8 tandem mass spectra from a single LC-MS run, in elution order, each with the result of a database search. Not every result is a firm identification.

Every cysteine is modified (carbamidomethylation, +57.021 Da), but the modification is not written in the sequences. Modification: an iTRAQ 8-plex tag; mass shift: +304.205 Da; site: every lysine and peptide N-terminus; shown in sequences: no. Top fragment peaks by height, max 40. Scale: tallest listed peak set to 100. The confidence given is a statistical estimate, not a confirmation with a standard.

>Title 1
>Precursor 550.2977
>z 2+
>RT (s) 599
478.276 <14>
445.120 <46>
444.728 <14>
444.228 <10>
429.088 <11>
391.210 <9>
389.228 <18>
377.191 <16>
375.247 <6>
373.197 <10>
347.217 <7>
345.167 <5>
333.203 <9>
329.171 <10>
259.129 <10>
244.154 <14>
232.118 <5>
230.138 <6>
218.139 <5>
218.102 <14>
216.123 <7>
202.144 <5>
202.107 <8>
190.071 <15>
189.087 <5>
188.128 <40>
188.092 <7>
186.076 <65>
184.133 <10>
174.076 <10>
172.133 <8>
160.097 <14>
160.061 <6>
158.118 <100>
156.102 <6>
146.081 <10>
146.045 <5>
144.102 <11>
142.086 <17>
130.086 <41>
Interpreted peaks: -
ID: no peptide assigned

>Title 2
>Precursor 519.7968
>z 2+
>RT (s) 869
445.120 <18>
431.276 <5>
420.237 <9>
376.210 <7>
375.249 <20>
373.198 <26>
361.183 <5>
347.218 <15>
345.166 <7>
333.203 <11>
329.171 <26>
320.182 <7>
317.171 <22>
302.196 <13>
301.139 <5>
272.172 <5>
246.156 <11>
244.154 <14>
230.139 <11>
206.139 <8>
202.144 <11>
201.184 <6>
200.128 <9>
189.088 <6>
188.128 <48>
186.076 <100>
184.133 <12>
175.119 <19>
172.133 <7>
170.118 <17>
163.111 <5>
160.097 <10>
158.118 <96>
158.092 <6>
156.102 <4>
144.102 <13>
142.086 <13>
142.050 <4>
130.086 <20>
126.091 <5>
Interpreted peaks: -
ID: unknown

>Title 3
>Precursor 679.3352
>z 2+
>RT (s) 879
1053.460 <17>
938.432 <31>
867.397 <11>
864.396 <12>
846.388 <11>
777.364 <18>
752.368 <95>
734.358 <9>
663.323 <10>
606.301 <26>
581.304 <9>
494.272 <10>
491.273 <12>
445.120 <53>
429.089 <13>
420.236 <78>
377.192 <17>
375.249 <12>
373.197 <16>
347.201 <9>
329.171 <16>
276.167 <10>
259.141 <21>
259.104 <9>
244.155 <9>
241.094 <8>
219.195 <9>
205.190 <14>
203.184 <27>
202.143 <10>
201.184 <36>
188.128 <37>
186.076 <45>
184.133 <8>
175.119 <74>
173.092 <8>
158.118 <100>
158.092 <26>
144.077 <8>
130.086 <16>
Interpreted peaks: -
ID: no peptide assigned

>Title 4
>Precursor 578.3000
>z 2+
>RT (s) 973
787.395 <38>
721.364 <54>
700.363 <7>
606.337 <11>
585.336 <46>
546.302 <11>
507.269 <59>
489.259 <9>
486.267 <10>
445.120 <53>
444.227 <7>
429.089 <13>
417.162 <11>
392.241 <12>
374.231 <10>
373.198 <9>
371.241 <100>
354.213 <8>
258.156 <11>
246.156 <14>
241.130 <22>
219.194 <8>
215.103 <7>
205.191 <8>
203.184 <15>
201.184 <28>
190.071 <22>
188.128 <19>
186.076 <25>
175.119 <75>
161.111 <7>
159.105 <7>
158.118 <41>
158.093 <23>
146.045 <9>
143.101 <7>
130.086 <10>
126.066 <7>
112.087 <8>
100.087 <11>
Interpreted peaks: 112.087 -> imm(R-NH3); 158.093 -> y1-NH3+; 175.119 -> y1+; 258.156 -> y2-CH4SO+; 371.241 -> y3-CH4SO+; 392.241 -> b1+; 486.267 -> y4-CH4SO+; 489.259 -> b2-H2O+; 507.269 -> b2+; 546.302 -> parent-CH4SO++; 585.336 -> y5-CH4SO+; 606.337 -> b3+; 700.363 -> y6-CH4SO+; 721.364 -> b4+
ID: SDVDLM[Oxidation]R (90%)
Calculated mass: 1154.5908 Da
Intensity explained: 51%
Backbone bonds with an ion: 5 of 6
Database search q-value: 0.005

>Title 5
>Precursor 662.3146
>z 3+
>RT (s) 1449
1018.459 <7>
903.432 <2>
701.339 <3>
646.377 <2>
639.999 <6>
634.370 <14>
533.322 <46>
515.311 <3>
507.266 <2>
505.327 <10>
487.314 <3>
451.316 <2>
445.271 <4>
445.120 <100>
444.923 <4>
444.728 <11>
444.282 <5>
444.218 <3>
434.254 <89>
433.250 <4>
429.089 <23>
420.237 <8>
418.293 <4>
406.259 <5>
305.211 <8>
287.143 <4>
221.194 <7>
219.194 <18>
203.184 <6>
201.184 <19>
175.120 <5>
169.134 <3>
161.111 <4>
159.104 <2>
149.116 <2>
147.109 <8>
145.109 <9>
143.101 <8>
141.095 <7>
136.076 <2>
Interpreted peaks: -
ID: unassigned

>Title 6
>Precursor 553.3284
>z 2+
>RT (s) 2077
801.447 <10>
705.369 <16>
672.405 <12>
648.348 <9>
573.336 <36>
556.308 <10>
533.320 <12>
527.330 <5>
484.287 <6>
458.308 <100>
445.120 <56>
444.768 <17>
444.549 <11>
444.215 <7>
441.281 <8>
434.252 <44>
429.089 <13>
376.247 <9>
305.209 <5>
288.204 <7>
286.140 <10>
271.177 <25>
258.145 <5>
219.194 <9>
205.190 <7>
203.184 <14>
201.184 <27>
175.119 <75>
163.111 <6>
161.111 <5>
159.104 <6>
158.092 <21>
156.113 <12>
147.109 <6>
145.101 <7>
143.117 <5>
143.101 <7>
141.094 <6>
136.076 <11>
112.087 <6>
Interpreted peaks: 112.087 -> imm(R-NH3); 158.092 -> y1-NH3+; 175.119 -> y1+; 271.177 -> y2-NH3+; 286.140 -> internal-DGL; 288.204 -> y2+; 305.209 -> intact tag; 434.252 -> b1+; 441.281 -> y4-NH3+; 458.308 -> y4+; 533.320 -> b2+; 556.308 -> y5-NH3+; 573.336 -> y5+; 648.348 -> b3+; 672.405 -> y6+; 705.369 -> b4+
ID: EVDGLLR (95%)
Calculated mass: 1104.6446 Da
Intensity explained: 60%
Backbone bonds with an ion: 6 of 6
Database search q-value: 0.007

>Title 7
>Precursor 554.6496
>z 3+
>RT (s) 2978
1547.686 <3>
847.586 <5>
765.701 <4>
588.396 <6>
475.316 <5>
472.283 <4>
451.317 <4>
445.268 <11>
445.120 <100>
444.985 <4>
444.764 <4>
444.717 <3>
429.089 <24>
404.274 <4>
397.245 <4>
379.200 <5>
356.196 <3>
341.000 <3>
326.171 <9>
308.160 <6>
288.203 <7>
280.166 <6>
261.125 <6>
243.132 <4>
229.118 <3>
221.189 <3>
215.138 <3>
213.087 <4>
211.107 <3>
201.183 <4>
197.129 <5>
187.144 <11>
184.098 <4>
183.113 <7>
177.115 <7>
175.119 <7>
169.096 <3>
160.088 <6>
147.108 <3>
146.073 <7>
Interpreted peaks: -
ID: not identified

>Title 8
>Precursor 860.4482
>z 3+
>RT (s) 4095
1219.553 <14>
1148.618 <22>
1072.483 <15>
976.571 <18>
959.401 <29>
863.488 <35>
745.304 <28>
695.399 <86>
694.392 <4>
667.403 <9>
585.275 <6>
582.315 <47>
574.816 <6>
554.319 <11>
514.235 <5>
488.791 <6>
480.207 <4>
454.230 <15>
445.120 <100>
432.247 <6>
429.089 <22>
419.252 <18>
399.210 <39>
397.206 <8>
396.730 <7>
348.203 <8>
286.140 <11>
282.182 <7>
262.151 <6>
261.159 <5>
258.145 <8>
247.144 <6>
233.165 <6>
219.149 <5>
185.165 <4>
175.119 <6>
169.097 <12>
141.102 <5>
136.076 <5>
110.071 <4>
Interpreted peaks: -
ID: no reliable match

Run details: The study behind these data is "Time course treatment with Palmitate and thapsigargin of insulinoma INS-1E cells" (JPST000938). Sample from Rattus rattus. Sample details: material: INS-1E insulinoma cells; strain: INS-1E. Protein cleavage by trypsin. Instrument = LTQ Orbitrap Velos; fragmentation = HCD.